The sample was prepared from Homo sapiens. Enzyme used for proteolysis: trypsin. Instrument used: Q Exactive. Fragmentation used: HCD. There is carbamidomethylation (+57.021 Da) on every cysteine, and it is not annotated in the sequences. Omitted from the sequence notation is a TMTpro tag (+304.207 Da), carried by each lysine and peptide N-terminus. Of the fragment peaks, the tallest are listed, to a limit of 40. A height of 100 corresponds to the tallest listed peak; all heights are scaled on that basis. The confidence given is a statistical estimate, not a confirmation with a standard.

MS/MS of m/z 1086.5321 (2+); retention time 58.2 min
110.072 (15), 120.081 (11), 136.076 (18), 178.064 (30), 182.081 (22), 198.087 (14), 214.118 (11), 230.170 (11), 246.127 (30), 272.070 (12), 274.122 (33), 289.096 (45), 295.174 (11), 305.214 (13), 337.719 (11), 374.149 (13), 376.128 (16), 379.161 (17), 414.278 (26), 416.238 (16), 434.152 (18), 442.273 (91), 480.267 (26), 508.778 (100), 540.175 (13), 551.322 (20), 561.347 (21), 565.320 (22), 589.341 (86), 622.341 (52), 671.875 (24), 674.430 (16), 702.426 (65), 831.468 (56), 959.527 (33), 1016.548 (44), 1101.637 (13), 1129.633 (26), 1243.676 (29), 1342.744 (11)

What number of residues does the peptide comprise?
15 residues long.

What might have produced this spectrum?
{"HFIEQGINVCLCQSY": "very strong, 99%"}

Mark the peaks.
- immonium H, 110.07
- immonium F, 120.08
- immonium Y, 136.08
- y1+, 182.08
- int. NV, 214.12
- int. CL-CO, 246.13
- int. CL, 274.12
- int. CQ, 289.10
- cleaved tag, 305.21
- int. NVC, 374.15
- int. CQS, 376.13
- y3-H2O+, 379.16
- a1+, 414.28
- int. CLC, 434.15
- b1+, 442.27
- y4-NH3+, 540.18
- a2+, 561.35
- b7++, 565.32
- b2+, 589.34
- b8++, 622.34
- b9++, 671.88
- a3+, 674.43
- b3+, 702.43
- b4+, 831.47
- b5+, 959.53
- b6+, 1016.55
- a7+, 1101.64
- b7+, 1129.63
- b8+, 1243.68
- b9+, 1342.74

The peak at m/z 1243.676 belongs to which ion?
m/z 1243.676 is labelled b8+, which refers to the first 8 residues (HFIEQGIN), charge 1+.

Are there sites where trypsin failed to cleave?
No missed sites.

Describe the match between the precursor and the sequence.
Calc. m/z 1086.5305, error +1.5 ppm.

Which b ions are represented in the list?
b1, b2, b3, b4, b5, b6, b7, b8 and b9.